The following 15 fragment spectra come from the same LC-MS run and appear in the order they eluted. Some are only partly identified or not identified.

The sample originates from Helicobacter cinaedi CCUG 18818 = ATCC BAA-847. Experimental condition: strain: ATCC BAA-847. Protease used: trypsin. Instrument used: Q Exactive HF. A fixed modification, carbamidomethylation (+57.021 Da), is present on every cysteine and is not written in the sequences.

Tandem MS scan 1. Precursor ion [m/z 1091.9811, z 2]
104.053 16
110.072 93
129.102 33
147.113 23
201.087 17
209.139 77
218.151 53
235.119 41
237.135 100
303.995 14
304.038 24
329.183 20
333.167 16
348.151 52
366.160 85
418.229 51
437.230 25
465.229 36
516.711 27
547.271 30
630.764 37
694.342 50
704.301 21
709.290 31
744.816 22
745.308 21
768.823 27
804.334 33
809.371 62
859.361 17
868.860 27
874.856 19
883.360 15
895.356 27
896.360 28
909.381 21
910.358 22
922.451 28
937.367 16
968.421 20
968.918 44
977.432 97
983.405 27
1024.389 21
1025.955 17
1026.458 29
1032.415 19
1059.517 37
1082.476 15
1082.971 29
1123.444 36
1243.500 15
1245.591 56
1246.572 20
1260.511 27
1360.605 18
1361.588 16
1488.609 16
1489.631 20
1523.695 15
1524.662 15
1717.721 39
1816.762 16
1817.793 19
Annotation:
237.135 internal-HV
977.432 y(17)^2
110.072 immonium H
366.160 b(3)
209.139 internal-HV-28
809.371 y(7)
1245.591 y(11)
218.151 y(2)
348.151 b(3)-18
418.229 y(4)
694.342 y(6)
968.918 y(17)-17^2
235.119 internal-PH
1717.721 y(15)
1059.517 y(9)
630.764 b(11)^2
465.229 b(4)
1123.444 b(10)
804.334 b(7)-18
129.102 y(1)-18
547.271 y(5)
1082.971 p-17^2
1026.458 y(18)^2 13C
922.451 y(8)
1260.511 b(11)
437.230 a(4)
147.113 y(1)
744.816 b(13)^2
909.381 b(16)-18^2
1489.631 y(13)
329.183 y(3)-18
968.421 y(17)-18^2
1360.605 y(12)
859.361 y(15)^2
1025.955 y(18)^2
201.087 internal-EA
104.053 immonium M
937.367 b(8)
1488.609 b(13)
1243.500 b(11)-17
1082.476 p-18^2
Likeliest peptide: MPHVNNEDGEHIDFEAEAK isolated at M+1 [secure]
Mods: none
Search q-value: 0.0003
Order not fixed by the main ion series: G9-E10, A16-E17

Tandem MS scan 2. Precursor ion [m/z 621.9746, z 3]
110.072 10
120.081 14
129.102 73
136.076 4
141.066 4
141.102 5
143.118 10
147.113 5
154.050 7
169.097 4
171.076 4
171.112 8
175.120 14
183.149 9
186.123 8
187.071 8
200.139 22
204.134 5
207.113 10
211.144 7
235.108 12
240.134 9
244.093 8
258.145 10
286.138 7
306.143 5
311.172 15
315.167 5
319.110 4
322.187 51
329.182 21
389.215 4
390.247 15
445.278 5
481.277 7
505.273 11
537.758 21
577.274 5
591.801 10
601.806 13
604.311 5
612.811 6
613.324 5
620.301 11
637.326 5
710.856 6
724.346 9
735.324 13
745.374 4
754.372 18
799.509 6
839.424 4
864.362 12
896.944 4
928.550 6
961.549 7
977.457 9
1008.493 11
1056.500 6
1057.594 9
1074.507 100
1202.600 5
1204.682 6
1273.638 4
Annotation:
1074.507 y(9)
200.139 internal-AK
537.758 y(9)^2
754.372 y(13)^2
390.247 y(3)
120.081 immonium F
175.120 y(1)
735.324 y(6)
601.806 y(10)^2
235.108 internal-SF
864.362 y(7)
620.301 y(5)
505.273 y(4)
258.145 internal-GLS
207.113 internal-SF-28
143.118 internal-GL-28
240.134 internal-GLS-18
977.457 y(8)
183.149 internal-PL-28
244.093 b(3)
187.071 b(2)
171.112 internal-GL
211.144 internal-PL
286.138 internal-N[Deamidated]GL
1056.500 y(9)-18
710.856 y(12)^2
1202.600 y(10)
306.143 internal-SFA
637.326 y(11)^2
745.374 y(13)-18^2
1273.638 y(11)
839.424 y(15)^2
896.944 y(16)^2
Likeliest peptide: AN[Deamidated]GLSFAKPLEDDDKSR [secure]
Mods: deamidation on N2
Mass error: +0.5 ppm
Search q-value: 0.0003
Source protein: OmpA-like domain-containing protein (HCBAA847_1199, A0AAI8MMS6)
Position in protein: 195-211
Organism: Helicobacter cinaedi
Order not fixed by the main ion series: K15-S16

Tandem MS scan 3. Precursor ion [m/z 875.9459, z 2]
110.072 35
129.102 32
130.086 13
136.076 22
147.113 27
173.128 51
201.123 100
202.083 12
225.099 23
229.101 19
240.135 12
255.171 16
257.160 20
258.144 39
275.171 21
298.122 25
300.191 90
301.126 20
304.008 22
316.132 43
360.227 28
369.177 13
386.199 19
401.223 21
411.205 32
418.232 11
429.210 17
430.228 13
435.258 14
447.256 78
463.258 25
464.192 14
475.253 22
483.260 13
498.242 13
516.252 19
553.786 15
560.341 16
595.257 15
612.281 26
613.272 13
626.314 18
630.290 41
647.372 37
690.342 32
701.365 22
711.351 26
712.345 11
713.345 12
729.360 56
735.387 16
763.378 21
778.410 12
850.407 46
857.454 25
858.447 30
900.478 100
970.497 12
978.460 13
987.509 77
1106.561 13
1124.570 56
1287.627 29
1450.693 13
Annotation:
900.478 y(8)
201.123 b(2)
300.191 b(3)
987.509 y(9)
1124.570 y(10)
729.360 b(13)-18^2
173.128 a(2)
850.407 b(7)
258.144 y(2)-17
110.072 immonium H
129.102 y(1)-18
690.342 y(6)
1287.627 y(11)
147.113 y(1)
463.258 b(4)
225.099 internal-HS
475.253 y(4)
136.076 immonium Y
275.171 y(2)
763.378 b(6)
257.160 y(2)-18
386.199 y(3)-18
626.314 b(5)
735.387 a(6)
553.786 y(10)-18^2
464.192 internal-YYH
435.258 a(4)
1450.693 y(12)
130.086 y(1)-17
1106.561 y(10)-18
Likeliest peptide: SLVYYHSPLSQAEQK isolated at M+1 [secure]
Mods: none
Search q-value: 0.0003
Source protein: Uncharacterized protein (HCBAA847_0498, A0AAI8ML73)
Position in protein: 138-152
Organism: Helicobacter cinaedi
Order not fixed by the main ion series: S1-L2, P8-L9, S10-Q11, A12-E13

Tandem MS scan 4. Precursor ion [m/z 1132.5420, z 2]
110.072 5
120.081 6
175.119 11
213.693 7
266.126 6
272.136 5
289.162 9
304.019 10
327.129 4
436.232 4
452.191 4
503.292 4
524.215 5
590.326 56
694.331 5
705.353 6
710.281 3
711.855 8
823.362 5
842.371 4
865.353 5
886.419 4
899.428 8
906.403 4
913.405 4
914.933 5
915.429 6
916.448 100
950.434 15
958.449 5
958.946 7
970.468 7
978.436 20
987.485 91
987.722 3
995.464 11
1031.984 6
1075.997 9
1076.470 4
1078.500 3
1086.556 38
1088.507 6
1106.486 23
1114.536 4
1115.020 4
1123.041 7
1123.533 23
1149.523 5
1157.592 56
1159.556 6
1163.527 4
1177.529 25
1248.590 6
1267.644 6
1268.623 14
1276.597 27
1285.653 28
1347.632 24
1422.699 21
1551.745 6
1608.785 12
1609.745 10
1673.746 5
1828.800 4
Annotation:
916.448 y(8)
987.485 y(9)
1157.592 y(11)
590.326 y(5)
1086.556 y(10)
1285.653 y(12)
1276.597 b(12)
1177.529 b(11)
1347.632 b(13)
1106.486 b(10)
1123.533 p-17^2
1422.699 y(13)
978.436 b(9)
950.434 a(9)
1268.623 y(12)-17
1608.785 y(15)
175.119 y(1)
289.162 y(2)
899.428 y(8)-17
711.855 y(13)^2
970.468 y(9)-17
958.946 y(18)^2 13C
1123.041 p-18^2
1031.984 y(19)^2
266.126 internal-HQ
705.353 y(6)
1551.745 y(14)
915.429 y(17)^2 13C
120.081 immonium F
1267.644 y(12)-18
1673.746 b(16)
110.072 immonium H
958.449 y(18)^2
823.362 b(8)-18
272.136 y(2)-17
914.933 y(17)^2
503.292 y(4)
327.129 internal-PND
452.191 internal-GEHQ
886.419 y(16)^2
436.232 internal-HQAV
1078.500 a(10)
Likeliest peptide: ISFSGYGEHQAVAPNDSTINR isolated at M+1 [secure]
Mods: none
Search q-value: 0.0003
Source protein: Flagellar motor protein (motB, A0AAI8QHM2)
Position in protein: 198-218
Organism: Helicobacter cinaedi
Order not fixed by the main ion series: I1-S2, P14-N15, T18-I19

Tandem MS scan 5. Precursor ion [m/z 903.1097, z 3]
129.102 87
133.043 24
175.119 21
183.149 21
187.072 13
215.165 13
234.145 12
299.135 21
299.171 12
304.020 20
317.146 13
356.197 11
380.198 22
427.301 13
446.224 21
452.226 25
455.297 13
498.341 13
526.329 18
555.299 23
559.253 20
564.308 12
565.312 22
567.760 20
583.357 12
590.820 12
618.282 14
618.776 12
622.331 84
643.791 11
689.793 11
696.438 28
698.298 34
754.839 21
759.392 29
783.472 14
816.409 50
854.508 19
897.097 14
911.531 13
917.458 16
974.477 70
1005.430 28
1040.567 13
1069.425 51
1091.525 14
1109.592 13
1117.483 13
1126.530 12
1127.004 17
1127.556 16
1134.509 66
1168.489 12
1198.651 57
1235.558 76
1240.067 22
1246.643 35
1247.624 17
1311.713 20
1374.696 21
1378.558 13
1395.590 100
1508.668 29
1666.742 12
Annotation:
1395.590 y(12)
622.331 y(5)
1235.558 y(11)
974.477 y(9)
1134.509 y(10)
1198.651 b(14)
816.409 y(7)
698.298 y(12)^2
1508.668 y(13)
759.392 y(6)
696.438 b(8)
452.226 y(3)
133.043 immonium C(cam)
555.299 b(13)-18^2
1240.067 y(25)^2
565.312 y(4)
380.198 y(6)^2
175.119 y(1)
754.839 y(13)^2
1311.713 b(15)
559.253 y(10)-17^2
567.760 y(10)^2
854.508 b(10)
526.329 b(6)
917.458 y(8)
618.282 y(11)^2
897.097 p-17^3
783.472 b(9)
427.301 a(5)
498.341 a(6)
1040.567 b(12)
1109.592 b(13)-18
1117.483 y(10)-17
911.531 b(11)
1378.558 y(12)-17
455.297 b(5)
187.072 internal-GE
299.171 internal-GGLA
583.357 b(7)
1666.742 y(15)
590.820 b(14)-18^2
564.308 b(13)^2
689.793 y(12)-17^2
Likeliest peptide: KVGGLAGISAGESAICTCGTGHGLNYR isolated at M+1 [secure]
Mods: only the fixed ones
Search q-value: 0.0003
Source protein: Citrate synthase (prpC, A0AAI8MNJ9)
Position in protein: 11-37
Organism: Helicobacter cinaedi
Order not fixed by the main ion series: K1-V2, G3-L5, N25-Y26

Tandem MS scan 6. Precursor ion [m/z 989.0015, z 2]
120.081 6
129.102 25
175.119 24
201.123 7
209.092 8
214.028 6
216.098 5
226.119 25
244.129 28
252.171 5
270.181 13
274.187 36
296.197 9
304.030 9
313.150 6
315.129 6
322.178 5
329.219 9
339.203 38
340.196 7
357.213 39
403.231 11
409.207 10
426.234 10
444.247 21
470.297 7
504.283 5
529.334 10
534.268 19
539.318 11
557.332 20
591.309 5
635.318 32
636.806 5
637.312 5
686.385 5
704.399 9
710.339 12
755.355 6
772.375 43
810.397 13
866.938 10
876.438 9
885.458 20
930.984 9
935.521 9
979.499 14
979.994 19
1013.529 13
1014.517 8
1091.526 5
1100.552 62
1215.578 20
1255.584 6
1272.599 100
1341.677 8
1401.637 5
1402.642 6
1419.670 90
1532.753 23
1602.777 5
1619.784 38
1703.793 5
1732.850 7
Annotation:
1272.599 y(11)
1419.670 y(12)
1100.552 y(9)
772.375 y(6)
357.213 b(3)
1619.784 y(14)
339.203 b(3)-18
274.187 y(2)
635.318 y(5)
244.129 b(2)
226.119 b(2)-18
175.119 y(1)
1532.753 y(13)
444.247 b(4)
885.458 y(7)
557.332 b(5)
1215.578 y(10)
979.994 p-17^2
534.268 y(4)
979.499 p-18^2
1013.529 y(8)
810.397 y(14)^2
710.339 y(12)^2
539.318 b(5)-18
403.231 y(3)
866.938 y(15)^2
426.234 b(4)-18
529.334 a(5)
930.984 y(16)^2
329.219 a(3)
876.438 b(8)
704.399 b(6)
1341.677 b(12)
1732.850 y(15)
201.123 internal-LS
1255.584 y(11)-17
120.081 immonium F
755.355 y(6)-17
1402.642 y(12)-17
686.385 b(6)-18
216.098 internal-SQ
637.312 y(11)^2 13C
1091.526 b(10)
636.806 y(11)^2
Likeliest peptide: DKLSLFGDSQLHTMEVR isolated at M+1 [secure]
Mods: none
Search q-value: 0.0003
Source protein: Membrane protein insertase YidC (yidC, A0AAI8MNE4)
Position in protein: 152-168
Organism: Helicobacter cinaedi
Order not fixed by the main ion series: none

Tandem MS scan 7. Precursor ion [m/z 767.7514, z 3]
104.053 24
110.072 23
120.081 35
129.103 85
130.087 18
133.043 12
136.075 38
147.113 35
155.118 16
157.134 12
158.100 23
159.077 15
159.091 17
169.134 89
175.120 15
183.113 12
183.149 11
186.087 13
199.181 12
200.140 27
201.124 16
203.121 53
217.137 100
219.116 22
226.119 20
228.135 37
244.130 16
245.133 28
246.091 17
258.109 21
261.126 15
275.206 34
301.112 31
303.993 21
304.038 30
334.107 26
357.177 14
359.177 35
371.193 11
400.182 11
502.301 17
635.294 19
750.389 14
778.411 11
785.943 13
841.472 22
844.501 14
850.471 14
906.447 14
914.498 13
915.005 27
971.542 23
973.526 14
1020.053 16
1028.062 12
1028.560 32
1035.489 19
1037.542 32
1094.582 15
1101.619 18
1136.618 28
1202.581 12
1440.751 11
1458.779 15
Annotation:
217.137 a(2)
129.103 y(1)-18
147.113 y(1)
359.177 b(3)
275.206 y(2)
1028.560 y(17)^2 13C
245.133 b(2)
915.005 y(15)^2 13C
104.053 immonium M
841.472 y(14)-17^2
1101.619 y(9)
130.087 y(1)-17
973.526 y(8)
844.501 y(7)
357.177 internal-NLE
785.943 y(13)^2
914.498 y(15)^2
1028.062 y(17)^2
1440.751 y(12)-17
371.193 internal-LEQ
Likeliest peptide: IMNLEQIQEVKENLNLDKK isolated at M+2 [secure]
Mods: none
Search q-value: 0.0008
Source protein: Colicin V production protein (cvpA, A0AAI8MN90)
Position in protein: 157-175
Organism: Helicobacter cinaedi
Order not fixed by the main ion series: I1-M2, E5-Q6, I7-V10, N13-D17

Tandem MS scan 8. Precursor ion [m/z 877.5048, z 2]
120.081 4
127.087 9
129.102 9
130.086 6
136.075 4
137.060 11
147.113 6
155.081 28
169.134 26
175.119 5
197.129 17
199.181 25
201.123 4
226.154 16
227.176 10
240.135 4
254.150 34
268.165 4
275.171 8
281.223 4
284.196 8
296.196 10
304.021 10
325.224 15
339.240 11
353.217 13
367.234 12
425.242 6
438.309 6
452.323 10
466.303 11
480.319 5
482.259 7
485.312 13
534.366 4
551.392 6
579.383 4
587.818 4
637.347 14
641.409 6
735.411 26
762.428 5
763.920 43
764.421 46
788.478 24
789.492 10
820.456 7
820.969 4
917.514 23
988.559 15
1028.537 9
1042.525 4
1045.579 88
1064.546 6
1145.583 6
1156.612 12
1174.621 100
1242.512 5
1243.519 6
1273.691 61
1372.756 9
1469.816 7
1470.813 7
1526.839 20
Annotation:
1174.621 y(11)
1045.579 y(10)
1273.691 y(12)
764.421 y(15)^2 13C
763.920 y(15)^2
254.150 internal-GPV
155.081 internal-GP
169.134 internal-PV-28
735.411 y(14)^2
199.181 a(2)
788.478 y(7)
917.514 y(8)
1526.839 y(15)
197.129 internal-PV
988.559 y(9)
637.347 y(12)^2
485.312 y(5)
353.217 internal-GPVV
1156.612 y(11)-18
367.234 internal-LGPV
452.323 a(5)
296.196 internal-PVV
227.176 b(2)
127.087 internal-GP-28
1372.756 y(13)
129.102 y(1)-18
284.196 b(3)
275.171 y(3)
482.259 internal-PVVEG
1470.813 y(14) 13C
820.456 y(16)^2
1469.816 y(14)
641.409 y(6)
130.086 y(1)-17
147.113 y(1)
425.242 internal-PVVE
551.392 a(6)
480.319 b(5)
579.383 b(6)
120.081 immonium F
268.165 internal-LGP
587.818 y(11)^2
201.123 y(2)-17
Likeliest peptide: LLGPVVEGAEFRPLGAK isolated at M+1 [secure]
Mods: none
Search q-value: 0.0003
Source protein: 2-methylcitrate dehydratase (prpD, A0AAI8MPE0)
Position in protein: 63-79
Organism: Helicobacter cinaedi
Order not fixed by the main ion series: P13-L14, G15-A16

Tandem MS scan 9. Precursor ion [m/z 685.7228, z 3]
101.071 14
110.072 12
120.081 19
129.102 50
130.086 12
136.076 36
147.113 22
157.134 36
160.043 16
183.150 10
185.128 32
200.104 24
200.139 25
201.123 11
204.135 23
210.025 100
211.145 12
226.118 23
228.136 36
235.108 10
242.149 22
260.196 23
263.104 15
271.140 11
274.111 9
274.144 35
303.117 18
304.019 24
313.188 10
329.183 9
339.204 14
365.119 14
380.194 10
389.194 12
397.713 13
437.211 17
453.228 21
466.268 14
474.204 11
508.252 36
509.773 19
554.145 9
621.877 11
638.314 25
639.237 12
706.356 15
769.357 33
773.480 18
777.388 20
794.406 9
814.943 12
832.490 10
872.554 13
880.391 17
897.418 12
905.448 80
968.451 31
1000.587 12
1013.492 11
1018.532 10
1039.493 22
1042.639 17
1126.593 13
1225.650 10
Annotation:
129.102 y(1)-18
157.134 a(2)
185.128 b(2)
260.196 y(2)
147.113 y(1)
773.480 y(7)
101.071 immonium Q
872.554 y(8)
814.943 y(15)^2
130.086 y(1)-17
1000.587 y(9)
621.877 y(11)^2
794.406 b(8)-18
Likeliest peptide: ALIQAAEN[Deamidated]NKQVTALVELK isolated at M+1 [favoured] / ALIQAAENN[Deamidated]KQVTALVELK isolated at M+1 [outside chance]

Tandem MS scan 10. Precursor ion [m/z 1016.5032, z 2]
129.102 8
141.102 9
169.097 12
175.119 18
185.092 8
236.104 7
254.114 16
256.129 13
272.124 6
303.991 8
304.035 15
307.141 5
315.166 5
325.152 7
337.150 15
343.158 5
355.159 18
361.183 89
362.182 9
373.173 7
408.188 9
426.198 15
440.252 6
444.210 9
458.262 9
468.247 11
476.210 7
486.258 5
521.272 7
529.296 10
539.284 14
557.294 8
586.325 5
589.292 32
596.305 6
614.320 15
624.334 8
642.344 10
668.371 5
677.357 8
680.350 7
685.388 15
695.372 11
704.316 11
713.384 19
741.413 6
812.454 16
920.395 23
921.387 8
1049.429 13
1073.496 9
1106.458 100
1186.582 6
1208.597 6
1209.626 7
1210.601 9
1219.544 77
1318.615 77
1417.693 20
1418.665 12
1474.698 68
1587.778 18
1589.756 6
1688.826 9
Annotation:
1106.458 y(10)
361.183 y(3)
1318.615 y(12)
1219.544 y(11)
1474.698 y(14)
589.292 y(5)
920.395 y(8)
1417.693 y(13)
713.384 b(8)
1587.778 y(15)
175.119 y(1)
812.454 b(9)
254.114 internal-PSS-18
614.320 b(7)
426.198 b(5)-18
685.388 a(8)
539.284 b(6)-18
1049.429 y(9)
256.129 b(3)
169.097 b(2)
695.372 b(8)-18
704.316 y(6)
529.296 a(6)
141.102 a(2)
1688.826 y(16)
444.210 b(5)
185.092 internal-PS
557.294 b(6)
325.152 b(4)-18
373.173 internal-PSST
476.210 y(4)
272.124 internal-PSS
596.305 b(7)-18
343.158 b(4)
315.166 a(4)
486.258 internal-PSSTL
Likeliest peptide: APSSTLGVVIGESEDIDGER isolated at M+1 [secure]
Mods: none
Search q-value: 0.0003
Order not fixed by the main ion series: A1-P2, S13-E14, G18-E19

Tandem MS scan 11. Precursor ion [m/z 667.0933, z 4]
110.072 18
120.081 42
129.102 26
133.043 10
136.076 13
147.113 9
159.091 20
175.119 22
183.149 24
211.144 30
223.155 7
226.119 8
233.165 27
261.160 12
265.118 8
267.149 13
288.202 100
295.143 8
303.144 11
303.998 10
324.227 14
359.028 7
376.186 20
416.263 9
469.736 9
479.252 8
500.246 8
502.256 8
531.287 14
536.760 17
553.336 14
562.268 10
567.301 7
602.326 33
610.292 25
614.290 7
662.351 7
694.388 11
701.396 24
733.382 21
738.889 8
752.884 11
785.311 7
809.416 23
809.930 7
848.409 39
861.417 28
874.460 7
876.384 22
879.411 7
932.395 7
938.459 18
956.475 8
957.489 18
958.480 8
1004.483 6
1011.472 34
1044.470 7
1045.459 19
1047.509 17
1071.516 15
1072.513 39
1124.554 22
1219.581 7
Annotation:
288.202 y(2)
120.081 b(2)-17^2
602.326 y(5)
861.417 y(7)
701.396 y(6)
809.416 b(13)^2
175.119 y(1)
876.384 b(7)
159.091 immonium W
110.072 immonium H
1047.509 y(8)
531.287 y(4)
752.884 b(12)^2
133.043 immonium C(cam)
562.268 b(9)-18^2
416.263 y(3)
502.256 b(12)^3
500.246 b(4)
662.351 p-18^4
614.290 b(5)
1004.483 b(8)
Likeliest peptide: VREDNFDKHILHLWCVADQIR isolated at M+1 [secure]
Mods: only the fixed ones
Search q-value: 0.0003
Source protein: Aspartate-semialdehyde dehydrogenase (asd, A0AAI8QGU1)
Position in protein: 302-322
Organism: Helicobacter cinaedi
Order not fixed by the main ion series: V1-D4, F6-D7, H9-H12

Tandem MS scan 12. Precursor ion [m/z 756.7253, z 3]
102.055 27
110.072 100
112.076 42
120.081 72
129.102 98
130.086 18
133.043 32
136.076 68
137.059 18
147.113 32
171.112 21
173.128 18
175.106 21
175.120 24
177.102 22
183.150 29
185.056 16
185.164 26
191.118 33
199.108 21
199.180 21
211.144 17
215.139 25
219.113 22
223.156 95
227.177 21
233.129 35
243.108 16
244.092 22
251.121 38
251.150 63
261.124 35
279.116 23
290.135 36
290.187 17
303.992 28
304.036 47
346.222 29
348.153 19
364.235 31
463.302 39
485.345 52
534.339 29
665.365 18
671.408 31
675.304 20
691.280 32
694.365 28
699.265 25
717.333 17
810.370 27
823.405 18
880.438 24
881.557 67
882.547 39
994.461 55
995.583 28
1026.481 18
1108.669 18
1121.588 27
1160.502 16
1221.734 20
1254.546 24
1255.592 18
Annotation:
129.102 y(1)-18
881.557 y(8)
485.345 y(4)
147.113 y(1)
133.043 immonium C(cam)
671.408 y(6)
995.583 y(9)
1221.734 y(11)
130.086 y(1)-17
1108.669 y(10)
1160.502 b(11)
Likeliest peptide: NDN[Deamidated]DTLCGGVILNPIADPIKK [uncertain] / N[Deamidated]DNDTLCGGVILNPIADPIKK [uncertain] / NDNDTLCGGVILNPIADPIKK isolated at M+1 [outside chance]
The extra dalton could be deamidation or an isotope peak.
Source protein: Selenocysteine-specific elongation factor (selB, A0AAI8MP16)
Position in protein: 374-394
Organism: Helicobacter cinaedi

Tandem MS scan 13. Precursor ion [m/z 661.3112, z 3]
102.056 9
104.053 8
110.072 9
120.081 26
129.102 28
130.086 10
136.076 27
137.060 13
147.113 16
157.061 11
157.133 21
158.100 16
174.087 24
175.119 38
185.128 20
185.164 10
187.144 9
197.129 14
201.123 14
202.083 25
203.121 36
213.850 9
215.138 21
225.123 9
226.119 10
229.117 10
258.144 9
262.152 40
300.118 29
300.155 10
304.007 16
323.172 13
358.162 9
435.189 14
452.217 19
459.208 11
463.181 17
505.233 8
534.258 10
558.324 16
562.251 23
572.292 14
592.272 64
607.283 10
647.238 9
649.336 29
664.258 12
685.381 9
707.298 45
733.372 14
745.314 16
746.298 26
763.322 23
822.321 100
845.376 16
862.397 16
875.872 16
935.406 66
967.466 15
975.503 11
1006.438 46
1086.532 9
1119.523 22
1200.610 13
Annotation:
822.321 y(7)
935.406 y(8)
592.272 y(5)
1006.438 y(9)
707.298 y(6)
175.119 y(1)
300.118 internal-PSD
136.076 immonium Y
746.298 b(7)-17
202.083 b(2)
174.087 a(2)
763.322 b(7)
562.251 internal-PSDYV
1119.523 y(10)
157.133 internal-LA-28
185.128 internal-LA
463.181 internal-PSDY
845.376 b(8)-17
862.397 b(8)
745.314 b(7)-18
201.123 internal-ID-28
664.258 b(6)
459.208 y(8)-18^2
300.155 internal-AID
229.117 internal-ID
647.238 b(6)-17
505.233 y(4)
Likeliest peptide: NSPSDYVVLAIDDSNTDR isolated at M+1 [secure]
Mods: none
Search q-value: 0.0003
Source protein: histidine kinase (cheA, A0AAI8QHY6)
Position in protein: 659-676
Organism: Helicobacter cinaedi
Order not fixed by the main ion series: N1-S2, P3-Y6, N15-D17

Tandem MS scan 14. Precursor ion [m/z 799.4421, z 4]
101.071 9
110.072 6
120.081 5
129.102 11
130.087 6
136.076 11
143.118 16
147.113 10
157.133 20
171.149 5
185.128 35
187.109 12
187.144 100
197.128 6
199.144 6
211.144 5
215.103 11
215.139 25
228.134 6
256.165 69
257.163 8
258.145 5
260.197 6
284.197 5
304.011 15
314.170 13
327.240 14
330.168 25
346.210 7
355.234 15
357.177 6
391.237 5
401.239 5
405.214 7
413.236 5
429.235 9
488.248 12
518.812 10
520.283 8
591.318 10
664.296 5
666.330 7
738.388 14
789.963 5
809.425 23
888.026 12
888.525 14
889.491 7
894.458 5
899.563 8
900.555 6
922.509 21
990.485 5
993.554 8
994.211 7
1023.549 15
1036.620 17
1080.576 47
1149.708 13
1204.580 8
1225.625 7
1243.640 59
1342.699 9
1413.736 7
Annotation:
187.144 a(2)
215.139 b(2)
330.168 b(3)
1036.620 y(9)
888.525 y(16)^2 13C
314.170 internal-DVV
1149.708 y(10)
888.026 y(16)^2
136.076 immonium Y
129.102 y(1)-18
518.812 y(9)^2
147.113 y(1)
101.071 immonium Q
429.235 b(4)
899.563 y(8)
993.554 y(26)^3
257.163 y(2)-18
346.210 y(3)
197.128 b(2)-18
130.087 y(1)-17
357.177 internal-VQE
110.072 immonium H
258.145 y(2)-17
401.239 a(4)
789.963 y(14)^2
Likeliest peptide: TLDVVVQEYQKDPVTNTIIHVDLLLAQK isolated at M+2 [outside chance] / TLDVVVQ[Deamidated]EYQKDPVTNTIIHVDLLLAQK isolated at M+1 [outside chance] / TLDVVVQEYQ[Deamidated]KDPVTNTIIHVDLLLAQK isolated at M+1 [outside chance] / TLDVVVQEYQKDPVTN[Deamidated]TIIHVDLLLAQK isolated at M+1 [outside chance]
The extra dalton could be deamidation or an isotope peak.
Source protein: Large ribosomal subunit protein bL25 (rplY, A0AAI8MLH2)
Position in protein: 65-92
Organism: Helicobacter cinaedi

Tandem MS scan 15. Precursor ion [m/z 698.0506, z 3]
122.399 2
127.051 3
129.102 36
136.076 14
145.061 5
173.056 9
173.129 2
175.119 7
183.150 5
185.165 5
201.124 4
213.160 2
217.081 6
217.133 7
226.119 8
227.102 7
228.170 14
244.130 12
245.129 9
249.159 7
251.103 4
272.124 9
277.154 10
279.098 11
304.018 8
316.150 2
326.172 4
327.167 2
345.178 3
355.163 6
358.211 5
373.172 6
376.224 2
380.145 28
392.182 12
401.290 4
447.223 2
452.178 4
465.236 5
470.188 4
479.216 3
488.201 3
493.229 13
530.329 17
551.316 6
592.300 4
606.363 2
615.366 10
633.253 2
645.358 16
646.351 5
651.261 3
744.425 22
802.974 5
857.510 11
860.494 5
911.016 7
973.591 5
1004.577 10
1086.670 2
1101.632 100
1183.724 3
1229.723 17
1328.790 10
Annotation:
1101.632 y(9)
380.145 internal-TDY
744.425 y(6)
1229.723 y(10)
530.329 y(4)
645.358 y(5)
136.076 immonium Y
228.170 internal-VK
493.229 internal-TDYI
244.130 a(3)
392.182 internal-DYI
857.510 y(7)
279.098 internal-DY
615.366 y(10)^2
1004.577 y(8)
277.154 internal-YI
1328.790 y(11)
245.129 internal-PF
173.056 b(2)
272.124 b(3)
175.119 y(1)
217.133 internal-PF-28
911.016 y(15)^2
249.159 internal-YI-28
217.081 internal-TD
373.172 b(4)
355.163 b(4)-18
551.316 y(9)^2
185.165 internal-IV-28
802.974 y(13)^2
145.061 a(2)
860.494 y(14)^2
358.211 internal-PFI
251.103 internal-DY-28
470.188 b(5)-18
401.290 y(3)
201.124 internal-VT
651.261 b(6)
345.178 a(4)
488.201 b(5)
479.216 internal-VTDY
606.363 y(10)-18^2
173.129 internal-VT-28
376.224 internal-YIV
316.150 internal-VTD
633.253 b(6)-18
213.160 internal-IV
Likeliest peptide: N[Deamidated]GVTDYIVKPFIVDELIR [secure]
Mods: deamidation on N1
Mass error: +2.3 ppm
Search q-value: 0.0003
Source protein: Response regulator receiver domain protein (HCBAA847_1799, A0AAI8MPE8)
Position in protein: 85-102
Organism: Helicobacter cinaedi
Order not fixed by the main ion series: N1-G2